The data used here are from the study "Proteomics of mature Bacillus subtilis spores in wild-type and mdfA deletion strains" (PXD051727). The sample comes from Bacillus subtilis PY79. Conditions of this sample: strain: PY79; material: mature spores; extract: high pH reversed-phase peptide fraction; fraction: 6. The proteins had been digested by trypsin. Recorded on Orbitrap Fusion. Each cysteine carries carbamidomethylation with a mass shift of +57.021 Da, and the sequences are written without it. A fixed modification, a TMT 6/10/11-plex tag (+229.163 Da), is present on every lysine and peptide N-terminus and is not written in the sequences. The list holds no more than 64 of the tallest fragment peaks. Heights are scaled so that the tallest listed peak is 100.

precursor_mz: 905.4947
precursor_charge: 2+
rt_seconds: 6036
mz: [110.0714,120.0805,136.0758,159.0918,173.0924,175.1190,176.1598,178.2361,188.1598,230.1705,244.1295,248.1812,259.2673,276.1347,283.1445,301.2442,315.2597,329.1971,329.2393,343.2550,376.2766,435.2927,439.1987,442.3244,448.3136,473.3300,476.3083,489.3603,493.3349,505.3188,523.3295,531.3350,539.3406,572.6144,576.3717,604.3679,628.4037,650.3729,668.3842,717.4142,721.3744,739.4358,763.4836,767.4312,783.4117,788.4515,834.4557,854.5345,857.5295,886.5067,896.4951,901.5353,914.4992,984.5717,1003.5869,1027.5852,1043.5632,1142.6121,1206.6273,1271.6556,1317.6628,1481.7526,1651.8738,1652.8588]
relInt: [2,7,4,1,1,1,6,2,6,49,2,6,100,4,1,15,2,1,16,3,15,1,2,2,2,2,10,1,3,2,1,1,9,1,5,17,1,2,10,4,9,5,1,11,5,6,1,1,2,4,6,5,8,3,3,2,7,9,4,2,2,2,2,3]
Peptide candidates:
1) VFQYFLDEYK, probability 0.99
Calculated mass: 1808.9755 Da | Cleavages seen: 9 of 9 | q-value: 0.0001 | Source protein: tRNA-specific 2-thiouridylase MnmA (mnmA, O35020) | Residues: 84-93 | Order not fixed by the main ion series: none
Matched peaks:
- 230.1705: whole tag
- 604.3679: b3
- 329.2393: b1
- 376.2766: y1
- 301.2442: a1
- 767.4312: b4
- 668.3842: y3
- 476.3083: b2
- 539.3406: y2
- 1142.6121: b7
- 914.4992: b5
- 120.0805: imm F
- 1043.5632: y6
- 896.4951: y5
- 783.4117: y4
- 739.4358: a4
- 576.3717: a3
- 136.0758: imm Y
- 1206.6273: y7
- 276.1347: int. FQ
- 886.5067: a5
- 439.1987: int. FQY
- 650.3729: y3-H2O
- 1027.5852: b6
- 1271.6556: b8
- 448.3136: a2
- 1481.7526: y9
- 1317.6628: y8-NH3